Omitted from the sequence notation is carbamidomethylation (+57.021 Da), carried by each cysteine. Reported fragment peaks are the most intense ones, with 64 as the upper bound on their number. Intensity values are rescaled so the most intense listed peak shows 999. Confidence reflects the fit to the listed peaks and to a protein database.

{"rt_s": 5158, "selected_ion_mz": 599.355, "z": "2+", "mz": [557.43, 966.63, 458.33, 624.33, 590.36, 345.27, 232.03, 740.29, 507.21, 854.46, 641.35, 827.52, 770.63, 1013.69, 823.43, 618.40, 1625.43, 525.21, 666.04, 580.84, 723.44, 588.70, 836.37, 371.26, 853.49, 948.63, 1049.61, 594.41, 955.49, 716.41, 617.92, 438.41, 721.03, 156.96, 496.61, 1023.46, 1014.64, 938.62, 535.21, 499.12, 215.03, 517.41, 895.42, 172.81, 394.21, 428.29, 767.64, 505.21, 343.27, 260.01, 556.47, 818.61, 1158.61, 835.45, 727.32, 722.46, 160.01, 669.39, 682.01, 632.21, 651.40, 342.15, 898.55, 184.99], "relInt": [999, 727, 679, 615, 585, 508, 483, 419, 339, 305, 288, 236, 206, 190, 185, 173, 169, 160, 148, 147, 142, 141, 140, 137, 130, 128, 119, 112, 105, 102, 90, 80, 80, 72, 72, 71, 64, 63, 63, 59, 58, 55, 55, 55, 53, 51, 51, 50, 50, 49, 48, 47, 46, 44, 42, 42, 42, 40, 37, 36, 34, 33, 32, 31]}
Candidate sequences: {"LADAGNVVIIGR": "very strong"}
Modified residues: none; Chemical formula: C52H92N16O16; Calculated mass: 1196.6877 Da; Intensity explained: 70%; Bond coverage: 8 of 11; Neutral mass: 1196.695 Da
Matched peaks: y2 at 232.03 | y3 at 345.27 | y4 at 458.33 | y5 at 557.43 | y7 at 770.63 | y8 at 827.52 | y9 at 898.55 | y10 at 1013.69 | y10^2 at 507.21 | b4 at 371.26 | b5 at 428.29 | b7 at 641.35 | b8 at 740.29 | b9 at 853.49 | b10 at 966.63 | b6-NH3 at 525.21 | b7-NH3 at 624.33 | b8-H2O at 722.46 | b8-NH3 at 723.44 | b9-H2O at 835.45 | b9-NH3 at 836.37 | b10-H2O at 948.63 | a4 at 343.27 | a10 at 938.62 | p-H2O^2 at 590.36 | y10 13C at 1014.64

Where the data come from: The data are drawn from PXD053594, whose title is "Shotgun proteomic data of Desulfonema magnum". The origin of the sample is Desulfonema magnum str. Montpellier. Proteins were cut into peptides with trypsin. The data come from Bruker Daltonics amaZon series. Expect fragment mass errors of up to 0.5 m/z.